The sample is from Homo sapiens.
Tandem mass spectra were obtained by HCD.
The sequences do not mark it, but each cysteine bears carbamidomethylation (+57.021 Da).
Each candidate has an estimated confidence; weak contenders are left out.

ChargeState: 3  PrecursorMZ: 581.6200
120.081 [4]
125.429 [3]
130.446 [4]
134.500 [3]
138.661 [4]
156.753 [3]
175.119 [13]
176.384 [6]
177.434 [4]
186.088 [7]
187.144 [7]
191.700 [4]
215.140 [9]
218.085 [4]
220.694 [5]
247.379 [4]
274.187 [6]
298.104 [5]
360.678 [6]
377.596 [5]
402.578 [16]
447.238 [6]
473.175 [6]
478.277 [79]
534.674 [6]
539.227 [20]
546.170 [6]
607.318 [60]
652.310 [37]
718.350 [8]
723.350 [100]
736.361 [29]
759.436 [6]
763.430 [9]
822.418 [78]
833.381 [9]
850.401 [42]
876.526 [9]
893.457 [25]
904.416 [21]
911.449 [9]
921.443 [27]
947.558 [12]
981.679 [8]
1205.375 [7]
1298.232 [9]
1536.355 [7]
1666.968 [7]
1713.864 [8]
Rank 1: (+42.01)-MEHVLAVANEEGFVR - 0.99
Calculated monoisotopic mass: 1741.8458 Da; Precursor error: -4.3 ppm; Matched intensity: 73%; Protein: Denticleless protein homolog (DTL, Q9NZJ0); Protein's organism: Homo sapiens; Measured neutral mass: 1741.838 Da
What each peak is:
120.081: Imm-F
175.119: y1
186.088: AN internal
274.187: y2
478.277: y4
539.227: b4
607.318: y5
652.310: b5
718.350: y6-18
723.350: b6
736.361: y6
822.418: b7
833.381: y7-17
850.401: y7
893.457: b8
904.416: y8-17
921.443: y8